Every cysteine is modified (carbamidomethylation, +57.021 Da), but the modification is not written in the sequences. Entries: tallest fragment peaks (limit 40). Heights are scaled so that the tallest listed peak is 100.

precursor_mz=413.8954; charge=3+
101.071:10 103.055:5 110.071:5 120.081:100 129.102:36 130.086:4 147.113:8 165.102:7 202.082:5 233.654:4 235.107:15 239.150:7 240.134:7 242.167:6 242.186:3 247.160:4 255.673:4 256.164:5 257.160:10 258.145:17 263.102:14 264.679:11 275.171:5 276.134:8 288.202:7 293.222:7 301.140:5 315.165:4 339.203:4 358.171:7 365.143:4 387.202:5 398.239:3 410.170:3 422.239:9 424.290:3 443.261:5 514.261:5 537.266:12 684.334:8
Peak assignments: imm(Q) 101.071 | imm(F) 120.081 | y1-H2O+ 129.102 | y1-NH3+ 130.086 | y1+ 147.113 | int NS 202.082 | int FD-CO 235.107 | b2+ 242.186 | y2-H2O+ 257.160 | y2-NH3+ 258.145 | int FD 263.102 | y2+ 275.171 | int FQ 276.134 | int NSL 315.165 | b3-NH3+ 339.203 | int FDF 410.170 | y3+ 422.239 | b4+ 443.261 | y4+ 537.266 | y5+ 684.334
Call: LKNSLFDFQK (prob. 99%)
PTMs: none; Calculated mass: 1238.6659 Da; Error: -1.3 ppm; Bonds covered: 7 of 9; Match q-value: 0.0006; Organism: Rattus norvegicus; Neutral mass: 1238.664 Da

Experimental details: The sample was sourced from Rattus norvegicus. Proteolysis: trypsin.